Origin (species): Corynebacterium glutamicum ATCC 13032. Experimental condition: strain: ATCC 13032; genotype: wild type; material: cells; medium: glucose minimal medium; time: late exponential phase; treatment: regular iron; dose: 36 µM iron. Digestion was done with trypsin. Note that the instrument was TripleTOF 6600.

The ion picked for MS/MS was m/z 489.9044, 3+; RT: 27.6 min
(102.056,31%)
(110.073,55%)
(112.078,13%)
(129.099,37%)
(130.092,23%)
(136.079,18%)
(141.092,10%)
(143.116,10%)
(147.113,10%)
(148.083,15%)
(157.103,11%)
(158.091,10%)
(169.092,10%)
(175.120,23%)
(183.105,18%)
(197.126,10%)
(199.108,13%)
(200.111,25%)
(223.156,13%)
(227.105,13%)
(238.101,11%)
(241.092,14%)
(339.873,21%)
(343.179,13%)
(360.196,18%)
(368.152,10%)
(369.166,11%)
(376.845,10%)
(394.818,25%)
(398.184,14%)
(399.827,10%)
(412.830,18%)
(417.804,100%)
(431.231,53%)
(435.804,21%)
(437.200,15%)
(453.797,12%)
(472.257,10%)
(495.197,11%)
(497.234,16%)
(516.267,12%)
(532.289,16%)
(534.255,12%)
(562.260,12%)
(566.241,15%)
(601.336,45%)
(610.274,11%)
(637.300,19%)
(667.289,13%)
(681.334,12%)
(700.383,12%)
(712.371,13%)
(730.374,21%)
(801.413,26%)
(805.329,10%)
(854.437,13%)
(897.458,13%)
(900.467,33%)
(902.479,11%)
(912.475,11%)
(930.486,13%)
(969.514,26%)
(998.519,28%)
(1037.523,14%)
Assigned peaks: 175.120 [y(1) +R], 360.196 [y(3) +QG], 431.231 [y(4) +A], 601.336 [y(6) +GL], 730.374 [y(7) +E], 801.413 [y(8) +A], 534.255 [y(10)++ +HE], 199.108 [b(2) +TP], 667.289 [b(6)], 158.091 [y(1)-NH3], 343.179 [y(3)-NH3], 712.371 [y(7)-H2O], 610.274 [b(12)-NH3++], 110.073 [Imm-H]
Ranking:
* TPAMHEAEGLAQGR (near certain)
Mods: none | Molecular formula: C60H98N20O21S | Theoretical neutral mass: 1466.6936 Da | Precursor error: -1.5 ppm | Explained intensity: 27% | Backbone bonds with an ion: 8 of 13 | Organism: Corynebacterium glutamicum | Precursor neutral mass: 1466.691 Da | Residues the ladder does not order: T1-P2, A3-M4, H5-E6, G9-L10, Q12-G13